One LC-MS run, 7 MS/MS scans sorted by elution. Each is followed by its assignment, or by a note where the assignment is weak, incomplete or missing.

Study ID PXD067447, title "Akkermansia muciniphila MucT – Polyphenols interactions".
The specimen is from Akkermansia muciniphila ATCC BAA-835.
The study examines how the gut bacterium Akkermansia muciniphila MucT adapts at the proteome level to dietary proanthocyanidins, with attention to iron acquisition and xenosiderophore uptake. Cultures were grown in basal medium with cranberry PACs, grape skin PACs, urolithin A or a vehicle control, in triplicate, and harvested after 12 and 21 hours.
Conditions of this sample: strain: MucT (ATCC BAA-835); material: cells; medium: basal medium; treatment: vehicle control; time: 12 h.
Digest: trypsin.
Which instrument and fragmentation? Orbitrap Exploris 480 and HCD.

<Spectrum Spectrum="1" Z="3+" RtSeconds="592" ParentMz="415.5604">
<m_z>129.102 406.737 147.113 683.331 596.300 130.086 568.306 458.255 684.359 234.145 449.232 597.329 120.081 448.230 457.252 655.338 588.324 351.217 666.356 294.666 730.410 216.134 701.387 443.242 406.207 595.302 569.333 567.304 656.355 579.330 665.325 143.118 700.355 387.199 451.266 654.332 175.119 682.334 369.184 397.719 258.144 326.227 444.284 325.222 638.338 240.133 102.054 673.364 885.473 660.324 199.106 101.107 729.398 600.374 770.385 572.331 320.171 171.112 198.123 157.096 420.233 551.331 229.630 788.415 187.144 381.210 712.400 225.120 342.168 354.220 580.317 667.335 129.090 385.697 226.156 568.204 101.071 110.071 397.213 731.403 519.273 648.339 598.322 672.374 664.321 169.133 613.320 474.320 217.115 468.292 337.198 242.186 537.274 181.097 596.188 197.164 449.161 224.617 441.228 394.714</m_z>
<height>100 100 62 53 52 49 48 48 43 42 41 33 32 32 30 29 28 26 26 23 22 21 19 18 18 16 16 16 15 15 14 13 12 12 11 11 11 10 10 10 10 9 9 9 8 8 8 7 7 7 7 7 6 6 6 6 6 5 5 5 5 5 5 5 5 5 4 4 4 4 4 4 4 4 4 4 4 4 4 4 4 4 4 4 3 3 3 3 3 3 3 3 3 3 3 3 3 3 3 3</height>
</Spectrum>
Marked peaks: 101.107 imm. K, 102.054 imm. E, 143.118 a2, 171.112 b2, 175.119 y1, 240.133 b3-H2O, 258.144 b3, 394.714 y6 2+, 443.242 y7 2+, 537.274 y9 2+, 567.304 b6-NH3, 568.306 b6-NH3 isotope, 660.324 y5, 788.415 y6, 885.473 y7
Putative peptide: AVSTPKENIER with an M+1 precursor - toss-up, 55%

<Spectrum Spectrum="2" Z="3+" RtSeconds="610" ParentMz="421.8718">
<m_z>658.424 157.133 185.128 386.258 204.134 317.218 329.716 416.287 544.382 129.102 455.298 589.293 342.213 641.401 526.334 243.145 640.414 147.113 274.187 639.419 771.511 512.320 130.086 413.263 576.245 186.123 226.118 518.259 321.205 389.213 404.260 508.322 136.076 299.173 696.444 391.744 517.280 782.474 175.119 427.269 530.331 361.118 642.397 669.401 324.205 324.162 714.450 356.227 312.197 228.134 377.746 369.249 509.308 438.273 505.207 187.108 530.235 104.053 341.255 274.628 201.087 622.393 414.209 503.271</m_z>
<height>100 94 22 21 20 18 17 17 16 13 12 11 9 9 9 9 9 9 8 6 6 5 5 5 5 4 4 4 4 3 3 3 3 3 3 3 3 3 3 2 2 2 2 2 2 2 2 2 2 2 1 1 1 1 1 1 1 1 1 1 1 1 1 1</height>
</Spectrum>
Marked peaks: 175.119 y1, 274.187 y2, 389.213 y3, 505.207 b4, 518.259 y4, 576.245 b5, 589.293 y5
Putative peptide: SKC[+71.0371]DAVAEDVR - toss-up, 40%

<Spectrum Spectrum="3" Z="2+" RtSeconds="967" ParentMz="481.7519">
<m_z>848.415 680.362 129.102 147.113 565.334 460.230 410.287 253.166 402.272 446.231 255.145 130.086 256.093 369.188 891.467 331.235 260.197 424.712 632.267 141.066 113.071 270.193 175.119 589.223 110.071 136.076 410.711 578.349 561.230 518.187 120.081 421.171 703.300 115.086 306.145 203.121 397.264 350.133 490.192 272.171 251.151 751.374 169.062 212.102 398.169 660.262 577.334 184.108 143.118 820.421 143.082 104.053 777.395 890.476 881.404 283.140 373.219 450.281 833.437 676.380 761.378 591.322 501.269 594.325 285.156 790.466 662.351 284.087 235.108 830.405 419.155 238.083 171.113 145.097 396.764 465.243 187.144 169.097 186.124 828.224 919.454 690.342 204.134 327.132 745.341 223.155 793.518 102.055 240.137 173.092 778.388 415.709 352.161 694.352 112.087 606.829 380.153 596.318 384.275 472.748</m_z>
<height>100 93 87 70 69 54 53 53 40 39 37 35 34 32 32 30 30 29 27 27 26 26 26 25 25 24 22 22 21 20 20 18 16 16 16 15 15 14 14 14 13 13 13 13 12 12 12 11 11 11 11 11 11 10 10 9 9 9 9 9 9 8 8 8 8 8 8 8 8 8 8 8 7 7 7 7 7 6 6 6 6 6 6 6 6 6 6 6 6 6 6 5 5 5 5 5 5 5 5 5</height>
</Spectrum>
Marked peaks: 115.086 a2, 129.102 y1-H2O, 130.086 y1-NH3, 136.076 imm. Y, 143.082 b2, 147.113 y1, 184.108 a3, 212.102 b3, 238.083 internal S[-18.0106]AD-H2O, 255.145 a4, 256.093 internal S[-18.0106]AD, 260.197 y2, 283.140 b4, 306.145 internal YAA, 327.132 internal AS[-18.0106]AD, 331.235 y3, 350.133 internal ADY, 380.153 b5-H2O, 398.169 b5, 402.272 y4, 410.711 y8 2+, 419.155 internal S[-18.0106]ADY, 421.171 internal ADYA, 446.231 y9 2+, 472.748 prec-H2O 2+, 561.230 b6, 565.334 y5, 632.267 b7, 662.351 y6-H2O, 680.362 y6, 703.300 b8, 820.421 y8, 891.467 y9
Putative peptide: AAS[-18.0106]ADYAALK - likely, 80% or AASAD[-18.0106]YAALK - long shot, 5%
The doubt is over which residue is modified.
Species: Akkermansia muciniphila

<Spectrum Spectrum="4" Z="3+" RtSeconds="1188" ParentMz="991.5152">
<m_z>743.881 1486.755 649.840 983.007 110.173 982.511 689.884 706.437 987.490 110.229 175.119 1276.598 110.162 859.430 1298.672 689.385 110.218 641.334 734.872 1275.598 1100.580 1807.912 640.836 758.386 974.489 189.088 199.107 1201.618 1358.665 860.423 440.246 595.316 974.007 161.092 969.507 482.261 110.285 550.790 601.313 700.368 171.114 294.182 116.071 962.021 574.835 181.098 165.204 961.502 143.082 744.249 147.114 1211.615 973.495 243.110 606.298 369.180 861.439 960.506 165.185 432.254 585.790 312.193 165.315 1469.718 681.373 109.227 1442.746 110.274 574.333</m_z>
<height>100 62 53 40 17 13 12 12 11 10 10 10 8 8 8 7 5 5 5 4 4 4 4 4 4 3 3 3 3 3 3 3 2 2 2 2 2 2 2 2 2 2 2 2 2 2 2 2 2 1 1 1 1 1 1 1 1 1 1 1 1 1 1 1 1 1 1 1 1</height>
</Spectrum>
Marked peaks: none made
Putative peptide: not identified

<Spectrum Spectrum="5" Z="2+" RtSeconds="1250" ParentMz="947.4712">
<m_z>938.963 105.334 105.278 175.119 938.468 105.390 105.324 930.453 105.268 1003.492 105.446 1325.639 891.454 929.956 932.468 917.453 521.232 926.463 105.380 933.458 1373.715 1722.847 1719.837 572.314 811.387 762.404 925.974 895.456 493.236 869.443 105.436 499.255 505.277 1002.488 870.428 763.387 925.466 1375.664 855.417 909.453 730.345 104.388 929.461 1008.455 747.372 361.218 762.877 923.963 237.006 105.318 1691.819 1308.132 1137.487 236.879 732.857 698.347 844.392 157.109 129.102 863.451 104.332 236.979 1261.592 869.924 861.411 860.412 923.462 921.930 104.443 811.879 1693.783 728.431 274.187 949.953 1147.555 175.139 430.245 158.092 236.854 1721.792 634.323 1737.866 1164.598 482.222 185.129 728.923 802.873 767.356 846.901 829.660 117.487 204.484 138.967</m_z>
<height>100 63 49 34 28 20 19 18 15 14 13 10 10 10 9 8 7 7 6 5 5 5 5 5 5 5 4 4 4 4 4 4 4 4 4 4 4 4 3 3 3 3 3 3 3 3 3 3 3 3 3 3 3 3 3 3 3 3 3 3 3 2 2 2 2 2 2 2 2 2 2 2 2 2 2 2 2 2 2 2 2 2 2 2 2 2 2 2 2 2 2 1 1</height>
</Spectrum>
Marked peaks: 157.109 y1-H2O, 158.092 y1-NH3, 175.119 y1, 185.129 b2, 274.187 y2, 361.218 y3, 430.245 y4-H2O, 493.236 y10-H2O 2+, 505.277 y5, 521.232 b5, 634.323 b6, 730.345 y7-NH3, 747.372 y7, 762.404 b7, 762.877 y14 2+, 767.356 b15 2+, 811.387 y15-NH3 2+, 844.392 y8-NH3, 846.901 y16-NH3 2+, 855.417 y16 2+, 860.412 b17 2+, 861.411 y8, 891.454 b8, 932.468 y9, 938.468 prec-H2O 2+, 938.963 prec-NH3 2+, 1003.492 y10, 1147.555 b11, 1261.592 b12, 1373.715 y13, 1691.819 y16-H2O, 1719.837 b17
Putative peptide: ALANEIKEAANNQGSSVR with a sodium ion in place of a proton (+21.982 Da) (unlocalised) - very likely, 90%
Species: Akkermansia muciniphila

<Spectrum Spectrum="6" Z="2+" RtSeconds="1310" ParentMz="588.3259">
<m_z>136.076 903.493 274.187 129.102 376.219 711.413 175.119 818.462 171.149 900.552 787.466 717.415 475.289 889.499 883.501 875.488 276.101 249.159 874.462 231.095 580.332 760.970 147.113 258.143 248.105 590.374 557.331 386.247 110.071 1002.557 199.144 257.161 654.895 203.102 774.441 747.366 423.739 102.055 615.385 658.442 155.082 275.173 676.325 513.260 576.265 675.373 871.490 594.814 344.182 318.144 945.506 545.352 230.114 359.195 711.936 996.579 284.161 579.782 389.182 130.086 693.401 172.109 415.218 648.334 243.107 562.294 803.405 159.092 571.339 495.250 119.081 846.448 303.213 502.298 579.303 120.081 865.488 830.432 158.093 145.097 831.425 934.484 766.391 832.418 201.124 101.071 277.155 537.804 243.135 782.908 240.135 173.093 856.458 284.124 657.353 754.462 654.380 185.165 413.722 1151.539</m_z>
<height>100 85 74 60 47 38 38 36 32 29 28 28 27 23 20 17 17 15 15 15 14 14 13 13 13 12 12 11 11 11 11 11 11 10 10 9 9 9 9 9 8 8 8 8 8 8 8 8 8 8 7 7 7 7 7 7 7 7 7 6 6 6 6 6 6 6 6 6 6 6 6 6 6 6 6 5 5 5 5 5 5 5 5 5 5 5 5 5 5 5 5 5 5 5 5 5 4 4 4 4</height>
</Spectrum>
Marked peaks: 102.055 imm. E, 158.093 y1-NH3, 175.119 y1, 248.105 a2, 276.101 b2, 303.213 y2, 389.182 b3, 537.804 y8 2+, 787.466 y6, 900.552 y7
Putative peptide: TC[+71.0371]IEIELKR - toss-up, 40%

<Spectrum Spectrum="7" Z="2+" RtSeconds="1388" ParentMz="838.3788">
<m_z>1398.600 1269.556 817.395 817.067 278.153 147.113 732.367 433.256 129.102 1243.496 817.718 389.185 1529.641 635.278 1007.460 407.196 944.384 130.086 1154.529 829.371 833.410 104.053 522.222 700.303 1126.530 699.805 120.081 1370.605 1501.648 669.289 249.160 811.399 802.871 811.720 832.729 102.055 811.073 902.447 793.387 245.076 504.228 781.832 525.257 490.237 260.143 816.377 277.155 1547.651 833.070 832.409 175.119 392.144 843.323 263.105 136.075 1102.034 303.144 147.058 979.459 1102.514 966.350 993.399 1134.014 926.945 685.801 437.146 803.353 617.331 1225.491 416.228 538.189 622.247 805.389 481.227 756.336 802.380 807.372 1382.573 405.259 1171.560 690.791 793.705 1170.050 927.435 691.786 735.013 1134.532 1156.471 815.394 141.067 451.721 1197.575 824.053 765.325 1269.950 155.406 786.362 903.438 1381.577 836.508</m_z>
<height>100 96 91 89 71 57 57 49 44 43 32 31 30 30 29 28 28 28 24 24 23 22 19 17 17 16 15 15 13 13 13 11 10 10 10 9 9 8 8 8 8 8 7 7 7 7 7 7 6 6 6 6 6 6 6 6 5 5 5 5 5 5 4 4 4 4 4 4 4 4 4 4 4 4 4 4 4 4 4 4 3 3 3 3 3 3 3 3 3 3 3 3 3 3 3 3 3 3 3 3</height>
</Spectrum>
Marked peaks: 102.055 imm. E, 104.053 imm. M, 120.081 imm. F, 129.102 y1-H2O, 130.086 y1-NH3, 136.075 imm. Y, 147.113 y1, 245.076 internal DE, 249.160 a2, 260.143 y2-H2O, 277.155 b2, 278.153 y2, 389.185 y3-H2O, 392.144 internal FDE, 405.259 a3, 407.196 y3, 416.228 b3-NH3, 433.256 b3, 437.146 internal C[+71.0371]FD, 504.228 b8 2+, 522.222 y4, 622.247 y10 2+, 635.278 b10 2+, 669.289 y5, 690.791 b11-H2O 2+, 691.786 y11-NH3 2+, 699.805 b11 2+, 700.303 y11 2+, 732.367 b6, 765.325 b12 2+, 781.832 y12 2+, 829.371 prec-H2O 2+, 833.410 b7, 944.384 y7, 979.459 a8, 1007.460 b8, 1126.530 a9, 1154.529 b9, 1225.491 y10-H2O, 1243.496 y10, 1269.556 b10, 1370.605 a11, 1381.577 b11-NH3, 1382.573 y11-NH3, 1398.600 b11, 1501.648 a12, 1529.641 b12
Putative peptide: IYRPSDTC[+71.0371]FDEMK - very likely, 90%
Modifications: propionamide on C8; Species: Akkermansia muciniphila